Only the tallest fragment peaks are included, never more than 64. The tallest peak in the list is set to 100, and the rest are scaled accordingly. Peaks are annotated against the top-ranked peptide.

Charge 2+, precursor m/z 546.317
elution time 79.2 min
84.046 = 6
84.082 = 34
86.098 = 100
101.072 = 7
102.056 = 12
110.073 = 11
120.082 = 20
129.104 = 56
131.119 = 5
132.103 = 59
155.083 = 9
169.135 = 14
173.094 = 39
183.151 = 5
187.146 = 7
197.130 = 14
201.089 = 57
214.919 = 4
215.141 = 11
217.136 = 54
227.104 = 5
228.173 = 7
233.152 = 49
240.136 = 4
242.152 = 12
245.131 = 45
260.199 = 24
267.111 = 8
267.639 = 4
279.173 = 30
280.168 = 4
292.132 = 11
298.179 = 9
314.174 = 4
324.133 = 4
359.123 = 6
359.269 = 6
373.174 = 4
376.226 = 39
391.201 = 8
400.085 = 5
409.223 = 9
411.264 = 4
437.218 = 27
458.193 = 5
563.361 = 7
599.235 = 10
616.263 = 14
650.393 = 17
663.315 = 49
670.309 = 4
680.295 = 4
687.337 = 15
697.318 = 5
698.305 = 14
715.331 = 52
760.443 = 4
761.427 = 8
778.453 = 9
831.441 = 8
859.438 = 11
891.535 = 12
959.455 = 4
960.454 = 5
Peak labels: L/I immonium (86.10); y1 (132.10); b2 (201.09); a2 (173.09); K-NH3 immonium (84.08); y2 (260.20); F immonium (120.08); y6 (650.39); y8 (891.54); E immonium (102.06); int SGF (292.13); y7 (778.45); y7-NH3 (761.43); int SGFV (391.20); Q immonium (101.07); y5 (563.36); E-H2O immonium (84.05); y3 (359.27); b3 (314.17); y7-H2O (760.44)
Peptide candidates:
1. AELQSGFVKL (90%)
Mods: none | Formula: C50H82N12O15 | Monoisotopic mass: 1090.6023 Da | Matched intensity: 40% | Bonds covered: 7 of 9 | From protein: Golgin subfamily A member 2 (GOLGA2, Q08379) | Species: Homo sapiens | Observed mass: 1090.619 Da | Residues the ladder does not order: A1-E2, G6-F7
Probably mixed in: KEDENVPFL, charge 2, m/z 545.78; its peaks: y2 (279.17); b3 (373.17); y3 (376.23); b5 (616.26); b6 (715.33); b8 (959.46)

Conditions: The sample was prepared from Homo sapiens. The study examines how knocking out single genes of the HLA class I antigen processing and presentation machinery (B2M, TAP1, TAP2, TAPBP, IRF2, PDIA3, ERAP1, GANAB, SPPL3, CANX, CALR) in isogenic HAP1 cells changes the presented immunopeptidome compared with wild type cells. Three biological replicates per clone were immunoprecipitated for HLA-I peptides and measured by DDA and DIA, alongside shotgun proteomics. Conditions of this sample: strain: HAP1; material: cultured cells; extract: HLA class I immunopeptides (W6/32 immunoprecipitation). Digestion: none; peptides measured without protease treatment. These are HCD spectra acquired on Q Exactive HF.